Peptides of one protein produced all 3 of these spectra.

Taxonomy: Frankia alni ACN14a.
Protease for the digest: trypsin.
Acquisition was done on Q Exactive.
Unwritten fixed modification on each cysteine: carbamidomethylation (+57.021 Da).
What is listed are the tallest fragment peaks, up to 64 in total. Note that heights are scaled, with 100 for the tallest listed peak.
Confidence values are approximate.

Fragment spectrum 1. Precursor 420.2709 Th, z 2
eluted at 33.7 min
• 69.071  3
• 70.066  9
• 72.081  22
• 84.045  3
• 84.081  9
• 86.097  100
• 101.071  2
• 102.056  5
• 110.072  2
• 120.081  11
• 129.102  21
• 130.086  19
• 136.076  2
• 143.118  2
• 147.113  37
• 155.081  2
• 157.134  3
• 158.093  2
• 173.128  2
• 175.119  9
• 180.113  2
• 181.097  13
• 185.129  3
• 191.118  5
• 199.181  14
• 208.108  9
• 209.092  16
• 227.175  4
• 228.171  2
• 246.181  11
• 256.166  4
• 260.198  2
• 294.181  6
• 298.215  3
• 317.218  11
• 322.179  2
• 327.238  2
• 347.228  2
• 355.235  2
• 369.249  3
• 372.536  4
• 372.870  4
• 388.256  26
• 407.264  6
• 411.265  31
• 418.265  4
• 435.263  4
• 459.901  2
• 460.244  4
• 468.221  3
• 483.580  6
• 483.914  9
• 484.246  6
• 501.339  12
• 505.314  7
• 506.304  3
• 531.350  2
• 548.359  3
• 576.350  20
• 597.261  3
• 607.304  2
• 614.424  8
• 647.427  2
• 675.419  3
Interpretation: QPLLAAVK
Probability correct: 99%
Assigned peaks:
70.066 immonium P
72.081 immonium V
84.045 immonium Q-NH3
84.081 immonium K-NH3
86.097 immonium L/I
101.071 a1
129.102 y1-H2O
130.086 y1-NH3
147.113 y1
157.134 int. LA-CO
185.129 int. LA
199.181 int. LL-CO
208.108 b2-H2O
209.092 b2-NH3
227.175 int. LL
228.171 y2-H2O
246.181 y2
256.166 int. LAA
298.215 int. LLA
317.218 y3
322.179 b3-NH3
355.235 int. LAAV
369.249 int. LLAA
388.256 y4
411.265 precursor-H2O++
435.263 b4-NH3
501.339 y5
505.314 b5-H2O
576.350 b6-H2O
614.424 y6
675.419 b7-H2O

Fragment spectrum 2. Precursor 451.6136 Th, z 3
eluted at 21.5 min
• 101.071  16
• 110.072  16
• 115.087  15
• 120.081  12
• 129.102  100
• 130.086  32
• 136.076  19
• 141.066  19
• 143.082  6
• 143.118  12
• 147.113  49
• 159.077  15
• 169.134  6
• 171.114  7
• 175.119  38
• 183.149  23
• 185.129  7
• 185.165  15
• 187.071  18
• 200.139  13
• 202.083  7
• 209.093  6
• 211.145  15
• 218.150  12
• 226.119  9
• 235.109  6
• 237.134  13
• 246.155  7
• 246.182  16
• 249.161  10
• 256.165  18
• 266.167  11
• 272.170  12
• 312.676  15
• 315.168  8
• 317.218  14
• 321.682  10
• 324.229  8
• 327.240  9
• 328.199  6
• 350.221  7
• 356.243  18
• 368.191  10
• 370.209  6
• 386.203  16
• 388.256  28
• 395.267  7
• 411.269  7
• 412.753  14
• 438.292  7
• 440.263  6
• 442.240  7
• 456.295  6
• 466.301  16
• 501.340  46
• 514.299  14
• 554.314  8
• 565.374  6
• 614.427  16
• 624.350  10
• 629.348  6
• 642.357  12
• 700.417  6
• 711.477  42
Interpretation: ADKAKQPLLAAVK
Probability correct: 99%
Assigned peaks:
101.071 immonium Q
115.087 int. AA-CO
129.102 y1-H2O
130.086 y1-NH3
143.082 int. AA
143.118 int. AV-CO
147.113 y1
159.077 a2
171.114 int. AV
183.149 int. PL-CO
185.129 int. LA
187.071 b2
200.139 int. KA
211.145 int. PL
226.119 int. QP
246.182 y2
256.165 int. LAA
312.676 b6-H2O++
315.168 b3
317.218 y3
321.682 b6++
324.229 int. PLL
328.199 int. AKQ
356.243 y7++
368.191 b4-H2O
370.209 b7++
386.203 b4
388.256 y4
395.267 int. PLLA
456.295 int. KAKQ
466.301 int. PLLAA
501.340 y5
514.299 b5
565.374 int. PLLAAV
614.427 y6
624.350 b6-H2O
642.357 b6
711.477 y7

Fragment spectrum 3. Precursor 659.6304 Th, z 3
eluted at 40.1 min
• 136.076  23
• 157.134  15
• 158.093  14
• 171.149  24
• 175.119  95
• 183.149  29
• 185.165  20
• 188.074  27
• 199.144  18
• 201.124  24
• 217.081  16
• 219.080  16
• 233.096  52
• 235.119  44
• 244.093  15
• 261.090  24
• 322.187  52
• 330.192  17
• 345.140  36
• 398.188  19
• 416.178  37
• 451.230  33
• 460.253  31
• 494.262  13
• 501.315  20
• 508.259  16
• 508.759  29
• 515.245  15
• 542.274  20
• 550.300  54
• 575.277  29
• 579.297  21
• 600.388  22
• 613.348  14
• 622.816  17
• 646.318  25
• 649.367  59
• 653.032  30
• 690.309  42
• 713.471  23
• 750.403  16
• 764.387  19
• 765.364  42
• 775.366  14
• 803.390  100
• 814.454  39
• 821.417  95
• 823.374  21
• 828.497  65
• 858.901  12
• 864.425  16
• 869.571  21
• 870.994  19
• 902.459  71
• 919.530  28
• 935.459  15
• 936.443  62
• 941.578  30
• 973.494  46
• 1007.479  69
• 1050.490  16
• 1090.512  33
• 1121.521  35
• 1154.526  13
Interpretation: MEGKDYVM[Oxidation]ADGDVVEFR
Probability correct: 99%
Assigned peaks:
136.076 immonium Y
158.093 y1-NH3
175.119 y1
233.096 a2
244.093 int. ADG
261.090 b2
322.187 y2
451.230 y3
550.300 y4
649.367 y5
764.387 y6
821.417 y7
823.374 b7
858.901 y15++
936.443 y8
1007.479 y9
1090.512 y10-CH4SO
1154.526 y10
Looks chimeric with: HPIKGSFEHIDLVLVNR [z=3] - b2 235.119, y4 501.315, y6 713.471, y7 828.497, y8 941.578

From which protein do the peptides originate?
Ribosome-binding ATPase YchF (ychF, Q0RCR2).

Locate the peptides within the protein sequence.
ADKAKQPLLAAVK (153-165), QPLLAAVK (158-165), MEGKDYVMADGDVVEFR (339-355).

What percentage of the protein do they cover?
30 of 358 residues, which is 8%.